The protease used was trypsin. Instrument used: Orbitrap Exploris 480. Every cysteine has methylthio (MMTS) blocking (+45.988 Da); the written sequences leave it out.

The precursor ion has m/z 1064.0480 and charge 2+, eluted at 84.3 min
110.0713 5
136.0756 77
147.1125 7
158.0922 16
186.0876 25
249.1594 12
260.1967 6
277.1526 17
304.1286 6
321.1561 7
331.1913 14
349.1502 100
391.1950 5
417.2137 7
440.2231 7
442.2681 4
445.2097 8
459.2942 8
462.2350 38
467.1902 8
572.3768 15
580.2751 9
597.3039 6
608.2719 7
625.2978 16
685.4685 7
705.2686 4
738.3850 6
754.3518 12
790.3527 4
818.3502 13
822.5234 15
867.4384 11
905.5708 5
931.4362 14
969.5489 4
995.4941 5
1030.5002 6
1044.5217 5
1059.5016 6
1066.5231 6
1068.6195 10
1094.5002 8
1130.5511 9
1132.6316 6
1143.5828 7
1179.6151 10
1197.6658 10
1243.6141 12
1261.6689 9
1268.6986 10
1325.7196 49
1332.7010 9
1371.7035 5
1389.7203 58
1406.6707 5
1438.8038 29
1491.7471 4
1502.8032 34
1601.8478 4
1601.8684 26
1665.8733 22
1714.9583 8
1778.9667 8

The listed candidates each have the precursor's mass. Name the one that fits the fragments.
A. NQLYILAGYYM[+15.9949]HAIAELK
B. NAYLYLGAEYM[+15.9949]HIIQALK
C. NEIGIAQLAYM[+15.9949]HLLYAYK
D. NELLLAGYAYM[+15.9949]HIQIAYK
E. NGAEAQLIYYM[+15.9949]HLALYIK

Answer: B, NAYLYLGAEYM[+15.9949]HIIQALK. For the b and y ions, the match counts are 2 for A, 20 for B, 1 for C, 1 for D and 2 for E.

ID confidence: firm, 99%
Fragment ions:
- b3, 349.1502
- imm Y, 136.0756
- y12, 1389.7203
- y12-CH4SO, 1325.7196
- b4, 462.2350
- y13, 1502.8032
- y13-CH4SO, 1438.8038
- y14-CH4SO, 1601.8684
- b2, 186.0876
- y14, 1665.8733
- int. YL, 277.1526
- a2, 158.0922
- b5, 625.2978
- y5, 572.3768
- y7, 822.5234
- int. YL-CO, 249.1594
- y9-CH4SO, 1068.6195
- y10-CH4SO, 1197.6658
- y11-CH4SO, 1268.6986
- y10, 1261.6689
- y11, 1332.7010
- b4-NH3, 445.2097
- y15-CH4SO, 1714.9583
- y4, 459.2942
- y15, 1778.9667
- y6, 685.4685
- y1, 147.1125
- a3, 321.1561
- b5-NH3, 608.2719
- y2, 260.1967
- a5, 597.3039
- b6, 738.3850
- y9, 1132.6316
- imm H, 110.0713
- b9, 995.4941
- y12-H2O, 1371.7035
- y8, 969.5489
- y4-NH3, 442.2681